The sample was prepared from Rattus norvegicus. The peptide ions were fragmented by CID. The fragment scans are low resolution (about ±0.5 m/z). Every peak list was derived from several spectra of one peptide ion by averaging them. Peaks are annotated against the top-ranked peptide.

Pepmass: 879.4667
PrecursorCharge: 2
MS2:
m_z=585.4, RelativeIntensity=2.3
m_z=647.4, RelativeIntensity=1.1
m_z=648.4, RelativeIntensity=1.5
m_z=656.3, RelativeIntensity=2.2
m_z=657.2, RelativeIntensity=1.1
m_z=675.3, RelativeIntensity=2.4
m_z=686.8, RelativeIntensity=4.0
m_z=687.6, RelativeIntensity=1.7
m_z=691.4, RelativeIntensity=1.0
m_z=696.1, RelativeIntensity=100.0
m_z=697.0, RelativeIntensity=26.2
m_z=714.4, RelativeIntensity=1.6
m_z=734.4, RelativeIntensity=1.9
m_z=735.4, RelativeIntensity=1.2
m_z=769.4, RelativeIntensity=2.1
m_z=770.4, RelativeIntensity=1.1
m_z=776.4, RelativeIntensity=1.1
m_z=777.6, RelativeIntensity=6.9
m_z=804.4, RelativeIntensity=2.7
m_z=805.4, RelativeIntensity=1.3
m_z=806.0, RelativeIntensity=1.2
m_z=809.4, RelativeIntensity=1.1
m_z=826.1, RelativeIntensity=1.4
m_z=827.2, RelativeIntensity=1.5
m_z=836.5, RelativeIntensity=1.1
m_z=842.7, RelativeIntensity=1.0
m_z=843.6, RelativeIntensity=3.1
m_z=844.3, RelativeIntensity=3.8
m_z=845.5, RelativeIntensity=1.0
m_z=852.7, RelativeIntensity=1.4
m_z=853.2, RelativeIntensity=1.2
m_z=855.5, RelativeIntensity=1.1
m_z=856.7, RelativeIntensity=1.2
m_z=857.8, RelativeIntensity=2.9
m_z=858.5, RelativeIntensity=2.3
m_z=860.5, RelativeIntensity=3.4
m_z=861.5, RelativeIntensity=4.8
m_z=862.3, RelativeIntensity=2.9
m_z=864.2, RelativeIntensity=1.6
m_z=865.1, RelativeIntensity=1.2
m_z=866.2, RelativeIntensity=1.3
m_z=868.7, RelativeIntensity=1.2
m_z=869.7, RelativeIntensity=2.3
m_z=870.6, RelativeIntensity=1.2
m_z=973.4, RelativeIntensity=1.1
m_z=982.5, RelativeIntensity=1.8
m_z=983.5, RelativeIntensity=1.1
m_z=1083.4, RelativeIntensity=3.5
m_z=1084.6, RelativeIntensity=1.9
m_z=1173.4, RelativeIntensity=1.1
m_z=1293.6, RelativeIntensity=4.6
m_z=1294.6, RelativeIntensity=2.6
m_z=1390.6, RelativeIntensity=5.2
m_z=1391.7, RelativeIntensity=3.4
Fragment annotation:
696.1: y13++
777.6: y14++
1293.6: y12
686.8: y13-H2O++
1083.4: y10
1294.6: y12 isotope
675.3: b6
585.4: y5
656.3: y6
769.4: y7
770.4: y7 isotope
Matches:
#1 FGYPPLTNVLASFFGK, very strong
Modified residues: none; Order taken from the database: F1-G2, P5-L6, T7-V9, S12-K16